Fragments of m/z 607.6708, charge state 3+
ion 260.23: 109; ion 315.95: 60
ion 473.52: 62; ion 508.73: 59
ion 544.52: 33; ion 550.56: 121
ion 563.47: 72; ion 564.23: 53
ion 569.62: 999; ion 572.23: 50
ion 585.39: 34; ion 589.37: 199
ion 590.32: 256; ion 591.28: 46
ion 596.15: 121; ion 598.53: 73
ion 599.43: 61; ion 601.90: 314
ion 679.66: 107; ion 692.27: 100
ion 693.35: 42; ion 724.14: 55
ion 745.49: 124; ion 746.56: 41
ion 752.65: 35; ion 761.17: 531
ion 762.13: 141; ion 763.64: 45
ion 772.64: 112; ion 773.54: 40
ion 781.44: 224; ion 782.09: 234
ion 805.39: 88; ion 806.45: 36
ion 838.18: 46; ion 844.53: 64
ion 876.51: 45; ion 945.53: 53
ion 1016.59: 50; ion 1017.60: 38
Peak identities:
ion	m/z
y_2	260.23
y_8^2+	473.52
y_9^2+	508.73
y_14^3+	550.56
y_15^3+	569.62
b_11^2+	596.15
precursor-H2O^3+	601.90
y_12^2+	679.66
b_6	692.27
b_6 13C	693.35
y_6	745.49
y_6 13C	746.56
y_13^2+	761.17
b_14-H2O^2+	772.64
b_14^2+	781.44
b_7	805.39
b_7 13C	806.45
b_15^2+	838.18
y_7	844.53
b_8	876.51
y_8	945.53
y_9	1016.59
y_9 13C	1017.60
Peptide call: DGKYDLIATVDKLELK
Assignment confidence: 99%
Close rivals: none found
Formula: C82H137N19O27
Share of listed intensity explained: 70%
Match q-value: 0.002
Protein match: Outer surface protein A (ospA, P0CL66)
Position in protein: 49-64

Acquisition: The sample material stems from Borreliella burgdorferi. Enzymatic digestion was performed using trypsin. Acquisition: CID on LTQ Orbitrap Velos. Expect fragment mass errors of up to 0.5 m/z.